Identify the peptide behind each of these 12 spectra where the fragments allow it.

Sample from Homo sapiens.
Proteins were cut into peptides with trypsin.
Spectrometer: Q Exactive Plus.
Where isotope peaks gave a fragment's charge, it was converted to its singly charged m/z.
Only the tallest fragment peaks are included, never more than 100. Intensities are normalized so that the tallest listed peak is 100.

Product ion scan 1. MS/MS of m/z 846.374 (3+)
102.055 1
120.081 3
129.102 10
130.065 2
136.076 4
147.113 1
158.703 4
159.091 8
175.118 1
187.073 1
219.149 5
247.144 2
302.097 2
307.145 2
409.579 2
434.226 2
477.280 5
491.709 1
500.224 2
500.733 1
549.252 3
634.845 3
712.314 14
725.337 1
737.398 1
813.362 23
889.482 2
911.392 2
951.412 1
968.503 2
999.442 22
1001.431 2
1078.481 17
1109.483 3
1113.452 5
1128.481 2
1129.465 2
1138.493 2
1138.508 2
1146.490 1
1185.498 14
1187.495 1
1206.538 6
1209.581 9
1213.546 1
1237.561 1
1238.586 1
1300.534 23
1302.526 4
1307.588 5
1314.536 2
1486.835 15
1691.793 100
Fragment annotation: 102.055: E immonium, 120.081: F immonium, 129.102: y1-H2O, 136.076: Y immonium, 147.113: y1, 159.091: W immonium, 219.149: a2, 247.144: b2, 302.097: int. DGE, 434.226: y4, 491.709: y8-NH3++, 500.224: y8++, 549.252: y5, 712.314: y6, 737.398: b6, 813.362: y7, 999.442: y8, 1128.481: y9, 1138.508: b10, 1185.498: y10, 1187.495: b21-NH3++, 1300.534: y11
Candidate peptides:
1. VFKQYANDN(deam)GVDGEWTYDDATK 0.80
2. VFKQYAN(deam)DNGVDGEWTYDDATK 0.15
Localization is not certain.

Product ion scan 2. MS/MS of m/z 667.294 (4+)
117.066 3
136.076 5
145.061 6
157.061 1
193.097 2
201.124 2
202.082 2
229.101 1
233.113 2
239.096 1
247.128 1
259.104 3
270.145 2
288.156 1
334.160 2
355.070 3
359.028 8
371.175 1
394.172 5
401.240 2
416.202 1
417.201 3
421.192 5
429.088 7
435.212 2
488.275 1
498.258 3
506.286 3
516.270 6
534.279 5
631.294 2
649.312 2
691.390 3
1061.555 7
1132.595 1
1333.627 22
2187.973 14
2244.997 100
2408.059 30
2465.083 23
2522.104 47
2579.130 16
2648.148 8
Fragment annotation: 117.066: a2, 136.076: Y immonium, 145.061: b2, 202.082: b3, 259.104: b4, 2187.973: y18, 2408.059: y20, 2465.083: y21, 2522.104: y22, 2579.130: y23
Candidate peptides:
1. SGGGGYSQNRWGNNNR(me)DNNNSNNR 0.15
2. SGGGGYSQNR(me)WGNNNRDNNNSNNR 0.15
Localization is not certain.

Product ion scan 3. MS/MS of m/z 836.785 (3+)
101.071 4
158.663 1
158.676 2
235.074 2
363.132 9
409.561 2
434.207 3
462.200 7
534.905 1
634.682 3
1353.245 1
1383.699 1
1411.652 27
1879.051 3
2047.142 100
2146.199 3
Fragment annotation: 101.071: Q immonium, 235.074: b2, 363.132: b3, 434.207: a4, 462.200: b4, 1879.051: y18, 2047.142: y20, 2146.199: y21
Candidate peptides:
1. M(ox)SQVPAPVPLMSLR(me)TAPAANLASR 0.25

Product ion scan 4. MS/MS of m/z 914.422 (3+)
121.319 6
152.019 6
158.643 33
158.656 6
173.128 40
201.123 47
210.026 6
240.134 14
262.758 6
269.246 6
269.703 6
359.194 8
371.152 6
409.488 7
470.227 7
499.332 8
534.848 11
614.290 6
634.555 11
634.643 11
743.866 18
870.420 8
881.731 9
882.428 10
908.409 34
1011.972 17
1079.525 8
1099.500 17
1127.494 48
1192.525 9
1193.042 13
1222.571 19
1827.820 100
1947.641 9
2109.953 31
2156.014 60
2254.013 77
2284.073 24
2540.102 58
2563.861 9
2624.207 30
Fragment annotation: 173.128: a2, 201.123: b2, 240.134: b3-H2O, 359.194: b4, 470.227: b5-H2O, 499.332: y4, 614.290: b7-H2O, 908.409: precursor-H2O+++, 1011.972: y19++, 1127.494: y22++, 2109.953: y20, 2254.013: y22, 2624.207: y26-H2O
Candidate peptides:
1. VTGTEGSSSTLVDY(ph)TSTSSTGGSPVRK 0.25
2. VTGTEGSSSTLVDYTSTSSTGGS(ph)PVRK 0.20
Localization is not certain.

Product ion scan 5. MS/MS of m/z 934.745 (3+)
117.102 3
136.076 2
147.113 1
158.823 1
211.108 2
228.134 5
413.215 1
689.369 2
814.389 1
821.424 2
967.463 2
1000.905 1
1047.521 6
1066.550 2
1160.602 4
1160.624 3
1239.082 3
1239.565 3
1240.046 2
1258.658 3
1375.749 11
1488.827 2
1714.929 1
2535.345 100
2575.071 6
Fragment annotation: 136.076: Y immonium, 147.113: y1, 211.108: b2-NH3, 228.134: b2, 413.215: y3, 1000.905: y17++, 2575.071: y23
Candidate peptides:
1. VQSGM(ox)GLILQGY(ph)ESGSEEEGEIHEK 0.30
2. VQSGM(ox)GLILQGYES(ph)GSEEEGEIHEK 0.15
3. VQSGM(ox)GLILQGYESGS(ph)EEEGEIHEK 0.15
Localization is not certain.

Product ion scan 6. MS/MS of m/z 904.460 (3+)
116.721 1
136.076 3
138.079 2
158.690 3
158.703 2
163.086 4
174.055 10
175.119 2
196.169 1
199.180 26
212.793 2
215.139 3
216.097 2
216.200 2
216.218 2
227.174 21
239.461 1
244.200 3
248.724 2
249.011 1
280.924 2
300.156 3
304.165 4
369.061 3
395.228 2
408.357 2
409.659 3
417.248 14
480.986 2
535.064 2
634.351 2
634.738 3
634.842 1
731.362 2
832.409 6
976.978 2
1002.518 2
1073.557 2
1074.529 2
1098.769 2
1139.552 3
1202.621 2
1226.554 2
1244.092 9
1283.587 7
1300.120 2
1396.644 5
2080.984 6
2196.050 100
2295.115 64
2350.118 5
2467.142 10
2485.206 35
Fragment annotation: 175.119: y1, 199.180: a2, 215.139: int. LT, 227.174: b2, 300.156: int. VEA, 304.165: y2, 417.248: b3, 731.362: y6, 832.409: y7, 1002.518: y9, 1073.557: y10, 1074.529: b20-H2O++, 1139.552: b21-NH3++, 1202.621: b10, 2196.050: y20, 2295.115: b21, 2467.142: y22-H2O, 2485.206: y22
Candidate peptides:
1. ILW(kyn)VDENNLTAHVEAGITGQELER 0.35

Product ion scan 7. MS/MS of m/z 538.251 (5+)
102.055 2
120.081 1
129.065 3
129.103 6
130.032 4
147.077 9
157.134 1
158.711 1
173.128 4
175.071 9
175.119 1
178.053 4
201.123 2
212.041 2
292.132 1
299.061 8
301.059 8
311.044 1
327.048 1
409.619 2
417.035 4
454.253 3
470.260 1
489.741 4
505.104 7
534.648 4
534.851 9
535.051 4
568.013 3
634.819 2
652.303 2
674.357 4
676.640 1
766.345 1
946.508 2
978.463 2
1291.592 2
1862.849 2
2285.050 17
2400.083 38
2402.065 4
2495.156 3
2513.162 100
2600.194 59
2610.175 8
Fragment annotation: none
Candidate peptides: no reliable match

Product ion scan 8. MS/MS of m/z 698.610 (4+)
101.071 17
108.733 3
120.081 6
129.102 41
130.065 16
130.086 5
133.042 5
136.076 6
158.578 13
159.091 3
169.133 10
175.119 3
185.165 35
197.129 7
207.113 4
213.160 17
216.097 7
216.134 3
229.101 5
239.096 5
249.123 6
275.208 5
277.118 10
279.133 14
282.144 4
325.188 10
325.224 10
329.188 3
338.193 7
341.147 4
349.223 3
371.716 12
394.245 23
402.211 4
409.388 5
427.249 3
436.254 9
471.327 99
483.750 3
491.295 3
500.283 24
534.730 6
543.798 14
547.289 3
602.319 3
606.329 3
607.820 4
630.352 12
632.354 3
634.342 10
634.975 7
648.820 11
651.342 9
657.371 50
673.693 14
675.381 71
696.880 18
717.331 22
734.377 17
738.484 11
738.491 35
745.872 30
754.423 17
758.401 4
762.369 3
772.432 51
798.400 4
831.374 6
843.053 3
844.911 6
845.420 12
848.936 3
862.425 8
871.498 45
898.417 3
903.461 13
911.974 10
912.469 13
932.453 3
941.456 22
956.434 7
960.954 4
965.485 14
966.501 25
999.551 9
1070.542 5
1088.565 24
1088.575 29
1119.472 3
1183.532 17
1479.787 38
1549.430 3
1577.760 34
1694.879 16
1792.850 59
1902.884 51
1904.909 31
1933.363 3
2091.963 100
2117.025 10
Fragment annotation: 101.071: Q immonium, 129.102: y1-H2O, 130.086: y1-NH3, 159.091: W immonium, 169.133: int. PV-CO, 197.129: int. PV, 216.097: int. QS, 275.208: y2, 282.144: int. PPS, 325.224: int. PVK, 329.188: b7-H2O++, 338.193: b7++, 394.245: b4, 427.249: b9-H2O++, 436.254: b9++, 471.327: y4, 491.295: b5, 500.283: b10++, 543.798: b11++, 607.820: b12++, 651.342: b13++, 657.371: b7-H2O, 675.381: b7, 696.880: y13-H3PO4++, 734.377: b15-H3PO4++, 738.484: y7, 745.872: y13++, 754.423: b8-H2O, 772.432: b8, 844.911: y15-NH3++, 871.498: b9, 911.974: y17-H3PO4++, 912.469: y17-H3PO4++ 13C, 960.954: y17++, 999.551: b10, 1479.787: y14-H3PO4, 1577.760: y14, 1694.879: y16-H3PO4, 1792.850: y16, 1902.884: y17-H2O, 2117.025: y19
Candidate peptides:
1. KPPAPPSPVQSQSPS(ph)TNWSPAVPVKK 0.50
2. KPPAPPSPVQSQSPSTNWS(ph)PAVPVKK 0.30
3. KPPAPPSPVQSQSPST(ph)NWSPAVPVKK 0.20
Localization is not certain.

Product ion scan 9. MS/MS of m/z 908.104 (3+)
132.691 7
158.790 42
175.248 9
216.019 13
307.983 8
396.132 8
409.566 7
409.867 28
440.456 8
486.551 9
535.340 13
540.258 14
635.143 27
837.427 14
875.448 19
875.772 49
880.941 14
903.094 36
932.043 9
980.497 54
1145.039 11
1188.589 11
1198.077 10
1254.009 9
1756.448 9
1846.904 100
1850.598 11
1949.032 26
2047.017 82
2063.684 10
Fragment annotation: 875.448: precursor-H3PO4+++, 980.497: y17++, 1188.589: y21++, 1846.904: y16, 1949.032: y18-H3PO4, 2047.017: y18
Candidate peptides:
1. AGMSSNQSISSPVLDAVPRT(ph)PSRER 0.20
2. AGMSSNQSISS(ph)PVLDAVPRTPSRER 0.15
3. AGMSSNQSISSPVLDAVPRTPS(ph)RER 0.10
Localization is not certain.

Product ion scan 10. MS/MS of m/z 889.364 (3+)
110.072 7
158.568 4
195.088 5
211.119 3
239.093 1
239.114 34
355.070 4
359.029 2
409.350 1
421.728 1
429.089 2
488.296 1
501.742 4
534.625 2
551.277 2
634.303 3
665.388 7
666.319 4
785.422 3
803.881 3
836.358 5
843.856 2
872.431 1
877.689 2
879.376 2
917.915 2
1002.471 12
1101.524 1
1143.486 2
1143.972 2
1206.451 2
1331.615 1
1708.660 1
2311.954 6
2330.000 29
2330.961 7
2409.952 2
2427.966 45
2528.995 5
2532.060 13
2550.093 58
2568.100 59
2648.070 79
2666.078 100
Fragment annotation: 110.072: H immonium, 211.119: a2, 239.114: b2, 421.728: y8++, 501.742: y9++, 551.277: y10++, 666.319: y12++, 785.422: y7, 1002.471: y9, 1331.615: y12, 2330.000: y22-H3PO4, 2409.952: y22-H2O, 2427.966: y22, 2528.995: y23, 2666.078: precursor
Candidate peptides:
1. HTPNTS(ph)DNEGSDTEVC(cam)GPNSPSKR 0.35
2. HTPNTSDNEGS(ph)DTEVC(cam)GPNSPSKR 0.25
3. HTPNT(ph)SDNEGSDTEVC(cam)GPNSPSKR 0.25
Localization is not certain.

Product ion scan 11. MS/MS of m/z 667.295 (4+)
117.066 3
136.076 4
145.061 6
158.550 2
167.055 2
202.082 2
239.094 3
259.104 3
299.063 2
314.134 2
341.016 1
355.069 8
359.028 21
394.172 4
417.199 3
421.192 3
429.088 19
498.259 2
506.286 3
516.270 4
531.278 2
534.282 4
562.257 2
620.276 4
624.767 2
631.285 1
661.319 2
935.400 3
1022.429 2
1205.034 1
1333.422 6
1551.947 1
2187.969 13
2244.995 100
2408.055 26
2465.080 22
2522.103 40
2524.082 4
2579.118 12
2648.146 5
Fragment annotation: 117.066: a2, 136.076: Y immonium, 145.061: b2, 202.082: b3, 259.104: b4, 631.285: y22++++, 2187.969: y18, 2408.055: y20, 2465.080: y21, 2522.103: y22, 2579.118: y23
Candidate peptides:
1. SGGGGYSQNRWGNNNR(me)DNNNSNNR 0.15
2. SGGGGYSQNR(me)WGNNNRDNNNSNNR 0.15
Localization is not certain.

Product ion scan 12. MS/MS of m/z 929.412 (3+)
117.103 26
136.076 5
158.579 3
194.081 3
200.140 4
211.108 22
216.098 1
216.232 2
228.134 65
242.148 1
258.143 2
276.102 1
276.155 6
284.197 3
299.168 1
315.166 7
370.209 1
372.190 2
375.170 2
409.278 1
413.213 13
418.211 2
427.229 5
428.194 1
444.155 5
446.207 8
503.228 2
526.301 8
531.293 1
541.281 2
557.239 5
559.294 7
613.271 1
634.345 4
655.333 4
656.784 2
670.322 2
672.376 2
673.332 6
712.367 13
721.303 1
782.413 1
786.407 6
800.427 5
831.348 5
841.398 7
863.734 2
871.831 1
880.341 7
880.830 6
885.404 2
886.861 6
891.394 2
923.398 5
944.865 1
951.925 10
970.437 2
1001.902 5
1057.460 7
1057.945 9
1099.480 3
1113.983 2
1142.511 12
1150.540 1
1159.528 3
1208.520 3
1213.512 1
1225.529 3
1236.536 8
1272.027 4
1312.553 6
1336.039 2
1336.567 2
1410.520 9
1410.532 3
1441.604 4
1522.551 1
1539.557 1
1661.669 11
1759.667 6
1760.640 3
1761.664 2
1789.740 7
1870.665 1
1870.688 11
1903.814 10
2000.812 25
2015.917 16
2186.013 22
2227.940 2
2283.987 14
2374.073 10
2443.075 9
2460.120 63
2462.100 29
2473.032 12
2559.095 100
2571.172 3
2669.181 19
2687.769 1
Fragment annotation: 136.076: Y immonium, 200.140: a2, 211.108: b2-NH3, 216.098: int. QS, 228.134: b2, 242.148: int. LQ, 258.143: y2-H2O, 276.102: int. SGM, 276.155: y2, 284.197: int. GLI, 315.166: b3, 372.190: b4, 413.213: y3, 503.228: b5, 526.301: y4, 613.271: y11-H3PO4++, 655.333: y5, 656.784: y12-H3PO4++, 673.332: b7, 712.367: y6, 721.303: y13-H3PO4++, 786.407: b8, 831.348: y15-H3PO4++, 841.398: y7, 871.831: y15-NH3++, 880.341: y15++, 923.398: precursor-H2O+++, 951.925: y17-H3PO4++, 970.437: y8, 1057.460: y18++, 1099.480: y9, 1113.983: y19++, 1142.511: y20++, 1225.529: y11-H3PO4, 1236.536: y22++, 1312.553: y12-H3PO4, 1410.532: y12, 1441.604: y13-H3PO4, 1522.551: y13-NH3, 1539.557: y13, 1661.669: y15-H3PO4, 1759.667: y15, 1789.740: y16-H3PO4, 1870.688: y16-NH3, 2000.812: y17, 2015.917: y18-H3PO4, 2186.013: y20-H3PO4, 2283.987: y20, 2374.073: y22-H3PO4, 2559.095: y23, 2669.181: y24-H2O
Candidate peptides:
1. VQSGMGLILQGYESGS(ph)EEEGEIHEK 0.90
2. VQSGMGLILQGYES(ph)GSEEEGEIHEK 0.05
Localization is not certain.